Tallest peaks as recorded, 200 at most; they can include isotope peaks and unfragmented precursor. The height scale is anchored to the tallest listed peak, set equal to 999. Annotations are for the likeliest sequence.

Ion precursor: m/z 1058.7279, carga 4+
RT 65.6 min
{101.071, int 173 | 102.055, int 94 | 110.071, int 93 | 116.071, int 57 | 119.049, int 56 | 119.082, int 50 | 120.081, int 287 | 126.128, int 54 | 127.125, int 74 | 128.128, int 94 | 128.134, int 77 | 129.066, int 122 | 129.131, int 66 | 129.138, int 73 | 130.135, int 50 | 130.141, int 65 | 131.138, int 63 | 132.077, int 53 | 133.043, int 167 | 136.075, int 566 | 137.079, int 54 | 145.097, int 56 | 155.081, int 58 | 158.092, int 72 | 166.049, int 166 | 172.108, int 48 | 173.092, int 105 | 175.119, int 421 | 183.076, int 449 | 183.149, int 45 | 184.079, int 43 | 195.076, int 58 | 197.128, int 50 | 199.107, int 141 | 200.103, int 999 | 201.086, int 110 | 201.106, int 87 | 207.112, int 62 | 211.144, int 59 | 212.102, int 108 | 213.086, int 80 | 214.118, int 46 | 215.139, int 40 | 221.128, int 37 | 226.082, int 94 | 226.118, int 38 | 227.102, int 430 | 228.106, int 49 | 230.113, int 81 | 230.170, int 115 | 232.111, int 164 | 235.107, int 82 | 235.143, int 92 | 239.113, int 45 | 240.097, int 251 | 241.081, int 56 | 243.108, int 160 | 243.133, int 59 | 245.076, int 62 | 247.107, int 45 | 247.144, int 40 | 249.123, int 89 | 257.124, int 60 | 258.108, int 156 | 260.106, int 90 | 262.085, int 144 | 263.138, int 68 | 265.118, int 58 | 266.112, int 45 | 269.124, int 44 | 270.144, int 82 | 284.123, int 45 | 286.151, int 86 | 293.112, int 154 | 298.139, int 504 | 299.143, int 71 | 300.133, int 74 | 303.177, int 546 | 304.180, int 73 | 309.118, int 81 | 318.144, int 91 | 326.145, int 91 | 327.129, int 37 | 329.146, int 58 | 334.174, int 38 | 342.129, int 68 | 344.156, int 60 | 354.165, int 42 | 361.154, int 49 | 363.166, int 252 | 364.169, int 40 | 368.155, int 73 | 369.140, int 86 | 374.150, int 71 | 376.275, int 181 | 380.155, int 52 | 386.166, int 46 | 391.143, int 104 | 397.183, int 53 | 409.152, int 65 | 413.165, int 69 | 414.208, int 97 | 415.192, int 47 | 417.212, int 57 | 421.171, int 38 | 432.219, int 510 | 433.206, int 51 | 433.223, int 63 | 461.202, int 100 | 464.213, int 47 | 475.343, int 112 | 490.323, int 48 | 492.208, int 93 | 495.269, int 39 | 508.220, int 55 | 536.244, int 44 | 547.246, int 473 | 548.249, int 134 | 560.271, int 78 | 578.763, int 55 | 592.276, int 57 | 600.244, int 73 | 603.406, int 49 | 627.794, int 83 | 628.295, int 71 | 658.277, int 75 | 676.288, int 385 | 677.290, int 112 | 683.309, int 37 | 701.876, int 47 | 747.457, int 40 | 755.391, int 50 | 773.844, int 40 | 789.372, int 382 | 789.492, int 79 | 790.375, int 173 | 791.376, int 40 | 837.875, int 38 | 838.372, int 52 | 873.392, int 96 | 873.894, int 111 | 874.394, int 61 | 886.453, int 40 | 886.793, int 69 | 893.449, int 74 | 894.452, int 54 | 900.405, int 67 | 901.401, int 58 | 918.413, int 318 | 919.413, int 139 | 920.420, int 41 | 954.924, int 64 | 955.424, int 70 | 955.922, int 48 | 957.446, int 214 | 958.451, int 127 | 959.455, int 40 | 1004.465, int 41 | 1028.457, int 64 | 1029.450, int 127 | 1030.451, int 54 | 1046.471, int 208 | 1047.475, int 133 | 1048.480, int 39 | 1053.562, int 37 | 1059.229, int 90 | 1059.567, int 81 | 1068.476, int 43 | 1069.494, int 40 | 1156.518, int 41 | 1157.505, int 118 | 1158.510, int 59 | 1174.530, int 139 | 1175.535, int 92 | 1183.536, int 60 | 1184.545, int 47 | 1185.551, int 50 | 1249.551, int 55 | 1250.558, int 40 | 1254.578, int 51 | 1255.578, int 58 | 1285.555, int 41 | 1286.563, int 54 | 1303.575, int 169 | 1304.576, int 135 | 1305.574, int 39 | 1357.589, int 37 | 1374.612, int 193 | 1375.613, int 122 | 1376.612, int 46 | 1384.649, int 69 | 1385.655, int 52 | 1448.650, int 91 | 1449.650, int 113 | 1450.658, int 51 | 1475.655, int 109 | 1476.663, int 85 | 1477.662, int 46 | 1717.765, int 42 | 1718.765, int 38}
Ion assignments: 101.07 -> imm. Q, 102.06 -> imm. E, 110.07 -> imm. H, 120.08 -> imm. F, 126.13 -> reporter, 127.13 -> reporter, 128.13 -> reporter, 128.13 -> reporter, 129.13 -> reporter, 129.14 -> reporter, 130.14 -> reporter, 130.14 -> reporter, 131.14 -> reporter, 133.04 -> imm. C(cam), 136.08 -> imm. Y, 137.08 -> imm. Y isotope, 145.10 -> int TA-28, 155.08 -> int TA-18, 158.09 -> y1-17, 172.11 -> a2, 173.09 -> int TA, 175.12 -> y1, 183.08 -> b2-17, 183.15 -> int PL-28, 184.08 -> b2-17 isotope, 199.11 -> int EP-28, 200.10 -> b2, 201.09 -> int EA, 201.11 -> b2 isotope, 207.11 -> int AY-28, 211.14 -> int PL, 212.10 -> int QT-18, 213.09 -> int DP, 214.12 -> int VN, 215.14 -> int EL-28, 221.13 -> int FT-28, 227.10 -> int EP, 228.11 -> int EP isotope, 230.11 -> int QT, 232.11 -> int C(+57.02)V-28, 235.11 -> int AY, 235.14 -> int YV-28, 240.10 -> int EQ-18, 243.11 -> int NQ, 243.13 -> int EL, 245.08 -> int ED, 247.14 -> int VF, 249.12 -> int FT, 257.12 -> int QQ, 258.11 -> int EQ, 260.11 -> int C(+57.02)V, 262.09 -> int TC(+57.02), 263.14 -> int YV, 265.12 -> int YE-28, 286.15 -> y2-17, 293.11 -> int YE, 298.14 -> int PEA, 299.14 -> int PEA isotope, 303.18 -> y2, 304.18 -> y2 isotope, 326.15 -> int NQT-18, 329.15 -> int AEQ, 334.17 -> int AYV, 342.13 -> int DPE, 344.16 -> int NQT, 361.15 -> int TC(+57.02)V, 363.17 -> b3, 364.17 -> b3 isotope, 368.16 -> int EQQ-18, 374.15 -> int C(+57.02)VN, 386.17 -> int EQQ, 391.14 -> int FTC(+57.02)-18, 409.15 -> int FTC(+57.02), 413.17 -> int DPEA, 414.21 -> y3-18, 415.19 -> y3-17, 421.17 -> int QYE, 432.22 -> y3, 433.22 -> y3 isotope, 461.20 -> int PEAY, 464.21 -> a4, 492.21 -> b4, 495.27 -> int PLFH, 508.22 -> int VFTC(+57.02), 547.25 -> y4, 548.25 -> y4 isotope, 560.27 -> int PEAYV, 578.76 -> y9-18(2+), 658.28 -> y5-18, 676.29 -> y5, 677.29 -> y5 isotope, 755.39 -> int PLFHM(+15.99)L, 789.37 -> y6, 790.38 -> y6 isotope, 791.38 -> y6 2nd isotope, 837.88 -> b14(2+), 838.37 -> b14(2+) isotope, 873.39 -> b15(2+), 873.89 -> b15(2+) isotope, 874.39 -> b15(2+) 2nd isotope, 900.41 -> y7-18, 918.41 -> y7, 919.41 -> y7 isotope, 920.42 -> y7 2nd isotope, 954.92 -> b16(2+), 955.42 -> b16(2+) isotope, 955.92 -> b16(2+) 2nd isotope, 1004.47 -> b17(2+), 1028.46 -> y8-18, 1029.45 -> y8-17, 1030.45 -> y8-17 isotope, 1046.47 -> y8, 1047.48 -> y8 isotope, 1048.48 -> y8 2nd isotope, 1156.52 -> y9-18, 1157.51 -> y9-17, 1158.51 -> y9-17 isotope, 1174.53 -> y9, 1175.54 -> y9 isotope, 1249.55 -> b21-17(2+), 1285.56 -> y10-18, 1286.56 -> y10-18 isotope, 1303.58 -> y10, 1304.58 -> y10 isotope, 1305.57 -> y10 2nd isotope, 1357.59 -> y11-17, 1374.61 -> y11, 1375.61 -> y11 isotope, 1376.61 -> y11 2nd isotope, 1384.65 -> b12-64, 1385.66 -> b12-64 isotope, 1448.65 -> b12, 1449.65 -> b12 isotope, 1450.66 -> b12 2nd isotope, 1475.66 -> y12, 1476.66 -> y12 isotope, 1477.66 -> y12 2nd isotope, 1717.77 -> y14, 1718.77 -> y14 isotope
Assignment: AQYEPLFHM(+15.99)LSDPEAYVFTC(+57.02)VNQTAEQQELEDEQR, probability 0.95
PTMs: oxidation on M9 and carbamidomethylation on C20 | Theoretical neutral mass: 4230.8787 Da | Error: +0.9 ppm | Bond coverage: 21 of 34 | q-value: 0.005 | Observed mass: 4230.882 Da | Residues whose order the peaks leave open: A1-Q2, P5-D12, P13-E14, F18-V21, N22-Q23

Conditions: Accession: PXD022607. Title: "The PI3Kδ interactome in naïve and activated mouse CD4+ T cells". The sample was sourced from Mus musculus. Sample conditions: material: CD4+ T cell blasts; extract: streptavidin affinity purification; mixed: p110δ-AviTag vs control pull-down, unstimulated vs TCR-stimulated. Proteolysis was carried out with trypsin. Mass spectrometer: Q Exactive Plus. Fragmentation method: HCD.